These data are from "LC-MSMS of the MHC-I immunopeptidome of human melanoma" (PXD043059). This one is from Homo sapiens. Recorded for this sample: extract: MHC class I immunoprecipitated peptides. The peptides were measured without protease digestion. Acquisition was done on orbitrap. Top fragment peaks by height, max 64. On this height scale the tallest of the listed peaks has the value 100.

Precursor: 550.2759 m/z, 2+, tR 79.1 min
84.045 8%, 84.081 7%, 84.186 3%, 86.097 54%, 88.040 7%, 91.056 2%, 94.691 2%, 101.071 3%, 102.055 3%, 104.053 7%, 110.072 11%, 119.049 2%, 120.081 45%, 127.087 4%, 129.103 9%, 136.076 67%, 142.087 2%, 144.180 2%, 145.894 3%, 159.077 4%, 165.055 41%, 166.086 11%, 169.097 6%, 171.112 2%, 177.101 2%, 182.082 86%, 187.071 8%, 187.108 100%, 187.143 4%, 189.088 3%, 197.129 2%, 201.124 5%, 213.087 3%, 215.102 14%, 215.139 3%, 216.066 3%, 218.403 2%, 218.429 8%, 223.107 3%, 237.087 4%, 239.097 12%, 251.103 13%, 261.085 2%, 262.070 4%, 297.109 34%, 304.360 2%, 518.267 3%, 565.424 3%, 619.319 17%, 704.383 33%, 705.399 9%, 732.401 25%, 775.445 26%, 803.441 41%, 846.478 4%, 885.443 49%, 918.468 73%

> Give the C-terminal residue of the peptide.
Y = tyrosine.

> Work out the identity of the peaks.
86.097 [imm. L/I] | 88.040 [a1+] | 120.081 [imm. F] | 136.076 [imm. Y] | 159.077 [int AD-CO] | 182.082 [y1+] | 187.071 [int AD] | 187.108 [a2+] | 187.143 [int TI-CO] | 197.129 [int TI-H2O] | 215.102 [b2+] | 215.139 [int TI] | 297.109 [y2+] | 518.267 [b4+] | 619.319 [b5+] | 732.401 [b6+] | 775.445 [a7+] | 803.441 [b7+] | 885.443 [y7+] | 918.468 [b8+]

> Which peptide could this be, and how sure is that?
- DVFRTIADY, confident, 99%

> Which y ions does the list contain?
y1, y2 and y7.

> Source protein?
DEP domain-containing protein 1A (DEPDC1, Q5TB30), residues 274 to 282.

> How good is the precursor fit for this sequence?
Calculated m/z 550.2746 implies an error of +2.4 ppm.